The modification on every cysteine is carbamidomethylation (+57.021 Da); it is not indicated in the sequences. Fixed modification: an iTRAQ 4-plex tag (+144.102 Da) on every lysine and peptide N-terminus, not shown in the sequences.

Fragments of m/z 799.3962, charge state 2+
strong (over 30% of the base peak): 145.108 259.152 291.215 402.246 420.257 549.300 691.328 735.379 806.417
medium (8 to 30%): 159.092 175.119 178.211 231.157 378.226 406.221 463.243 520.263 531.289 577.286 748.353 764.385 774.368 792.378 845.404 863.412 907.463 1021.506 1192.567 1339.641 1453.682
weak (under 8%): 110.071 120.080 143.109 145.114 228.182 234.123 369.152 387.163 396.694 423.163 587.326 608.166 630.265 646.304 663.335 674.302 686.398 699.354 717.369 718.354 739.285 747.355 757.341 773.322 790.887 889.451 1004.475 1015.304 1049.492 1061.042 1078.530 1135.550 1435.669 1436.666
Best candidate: NFGGGNTAWEEK (high, 99%)
PTMs: only the fixed ones; Elemental formula: C65[13C]6H104N18[15N]2O22; Precursor error: +0.2 ppm; Bond coverage: 11 of 11; Source protein: Protein disulfide isomerase Creld2 (Creld2, Q9CYA0); Residues: 50-61
Assigned peaks:
ion	m/z
y1	291.215
y2	420.257
y3	549.300
y4	735.379
y5	806.417
y6	907.463
y7	1021.506
y8	1078.530
y9	1135.550
y10	1192.567
y11	1339.641
b1	259.152
b2	406.221
b3	463.243
b4	520.263
b5	577.286
b6	691.328
b7	792.378
b8	863.412
b9	1049.492
y2-18	402.246
y3-18	531.289
y4-18	717.369
y4-17	718.354
y6-18	889.451
y7-17	1004.475
b6-17	674.302
b7-18	774.368
b8-18	845.404
a1	231.157
a2	378.226
a6	663.335
a7	764.385
precursor-17^2	790.887
internal AWE	387.163
immonium F	120.080
immonium W	159.092
whole tag	145.108

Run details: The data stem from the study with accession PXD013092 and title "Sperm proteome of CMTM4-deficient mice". Sample: Mus musculus. The sample: material: sperm; itraq mix: Cmtm4 knockout and wild type. The digest was prepared with trypsin. What were the spectra measured on? Q Exactive.